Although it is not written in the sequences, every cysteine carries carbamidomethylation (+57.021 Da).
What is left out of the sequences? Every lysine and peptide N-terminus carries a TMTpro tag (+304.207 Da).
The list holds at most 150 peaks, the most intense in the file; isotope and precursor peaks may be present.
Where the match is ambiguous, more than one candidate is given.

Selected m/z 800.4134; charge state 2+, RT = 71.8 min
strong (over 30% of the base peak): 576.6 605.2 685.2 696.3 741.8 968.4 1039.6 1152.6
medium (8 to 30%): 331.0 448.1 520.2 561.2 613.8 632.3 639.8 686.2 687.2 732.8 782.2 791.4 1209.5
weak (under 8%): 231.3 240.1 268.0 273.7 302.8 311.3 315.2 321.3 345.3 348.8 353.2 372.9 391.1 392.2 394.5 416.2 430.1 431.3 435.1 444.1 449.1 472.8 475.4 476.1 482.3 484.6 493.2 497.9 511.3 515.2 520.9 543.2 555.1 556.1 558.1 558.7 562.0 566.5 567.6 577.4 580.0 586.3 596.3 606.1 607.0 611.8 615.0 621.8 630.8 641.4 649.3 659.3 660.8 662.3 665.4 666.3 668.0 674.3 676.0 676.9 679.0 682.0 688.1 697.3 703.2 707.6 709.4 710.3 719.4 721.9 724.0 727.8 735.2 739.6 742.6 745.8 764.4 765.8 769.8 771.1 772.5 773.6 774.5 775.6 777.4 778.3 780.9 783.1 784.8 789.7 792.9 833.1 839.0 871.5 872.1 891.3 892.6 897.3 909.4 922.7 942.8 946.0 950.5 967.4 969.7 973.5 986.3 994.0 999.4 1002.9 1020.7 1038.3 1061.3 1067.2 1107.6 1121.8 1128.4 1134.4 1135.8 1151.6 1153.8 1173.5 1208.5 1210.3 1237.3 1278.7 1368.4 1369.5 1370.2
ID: STSESTAALGCLV
Probability correct: 0.99
Competing matches: none found
Molecular formula: C60[13C]7H115N15[15N]2O25S; Calculated mass: 1598.8146 Da; Error: -1.5 ppm; Share of listed intensity explained: 36%; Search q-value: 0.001; Cleavage: one end was not made by the enzyme; Order not shown by the fragments: S1-T2, S3-E4, S5-T6, L12-V13
Annotated peaks:
m/z 1152.6: b9
m/z 1039.6: b8
m/z 968.4: b7
m/z 561.2: y5
m/z 791.4: prec-H2O 2+
m/z 448.1: y4
m/z 632.3: y6
m/z 1209.5: b10
m/z 897.3: b6
m/z 1153.8: b9 isotope
m/z 709.4: b4
m/z 703.2: y7
m/z 891.3: y9
m/z 493.2: b2
m/z 1369.5: b11
m/z 391.1: y3
m/z 430.1: y4-H2O
m/z 1210.3: b10 isotope
m/z 1107.6: y11
m/z 1134.4: b9-H2O
m/z 778.3: b5-H2O
m/z 562.0: y5 isotope
m/z 449.1: y4 isotope
m/z 710.3: b4 isotope
m/z 431.3: y4-H2O isotope

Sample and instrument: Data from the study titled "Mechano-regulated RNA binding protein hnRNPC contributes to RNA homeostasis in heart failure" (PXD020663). The specimen is from Homo sapiens. Peptides were generated by digestion with trypsin. Note that the data were acquired on Orbitrap Fusion Lumos with CID fragmentation. Low-resolution MS/MS; allow 0.5 m/z on fragment masses.